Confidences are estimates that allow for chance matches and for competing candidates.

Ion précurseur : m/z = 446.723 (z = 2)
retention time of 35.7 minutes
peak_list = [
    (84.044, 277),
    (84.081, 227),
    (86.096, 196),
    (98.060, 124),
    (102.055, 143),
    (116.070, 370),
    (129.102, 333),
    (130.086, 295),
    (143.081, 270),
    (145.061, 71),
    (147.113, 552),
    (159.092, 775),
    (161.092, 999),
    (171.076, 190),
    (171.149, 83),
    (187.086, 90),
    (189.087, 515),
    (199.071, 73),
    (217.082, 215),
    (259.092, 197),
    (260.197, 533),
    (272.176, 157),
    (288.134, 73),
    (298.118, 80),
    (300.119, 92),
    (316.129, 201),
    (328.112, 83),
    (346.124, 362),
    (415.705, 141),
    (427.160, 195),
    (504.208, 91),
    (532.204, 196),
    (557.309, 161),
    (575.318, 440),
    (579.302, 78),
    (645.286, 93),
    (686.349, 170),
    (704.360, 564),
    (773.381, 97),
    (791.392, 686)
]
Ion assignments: [(147.113, "y1"), (260.197, "y2"), (575.318, "y4"), (704.360, "y5"), (791.392, "y6"), (189.087, "b2"), (129.102, "y1-H2O"), (130.086, "y1-NH3"), (557.309, "y4-H2O"), (686.349, "y5-H2O"), (773.381, "y6-H2O"), (171.076, "b2-H2O"), (300.119, "b3-H2O"), (161.092, "a2"), (199.071, "int(SE-H2O)"), (217.082, "int(SE)"), (259.092, "int(EE)"), (288.134, "int(EW-CO)"), (298.118, "int(EW-H2O)"), (316.129, "int(EW)"), (328.112, "int(SEE-H2O)"), (346.124, "int(SEE)"), (532.204, "int(SEEW)"), (84.044, "imm. E-H2O"), (84.081, "imm. K-NH3"), (86.096, "imm. L/I"), (102.055, "imm. E"), (159.092, "imm. W")]
Possible sequences:
* TSEEWLK | confident
Molecular formula: C40H61N9O14 | Intensity explained: 83% | Bond coverage: 5 of 6 | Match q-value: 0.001 | Stretches of unproven order: E4-W5

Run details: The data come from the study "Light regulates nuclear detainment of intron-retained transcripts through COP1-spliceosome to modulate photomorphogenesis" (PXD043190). Organism: Arabidopsis thaliana. Sample conditions: genotype: DCS2 overexpression (YFP tag); treatment: immunoprecipitation bait DCS2 (YFP tag). The peptides result from digestion with trypsin. Setup: Orbitrap Fusion, HCD.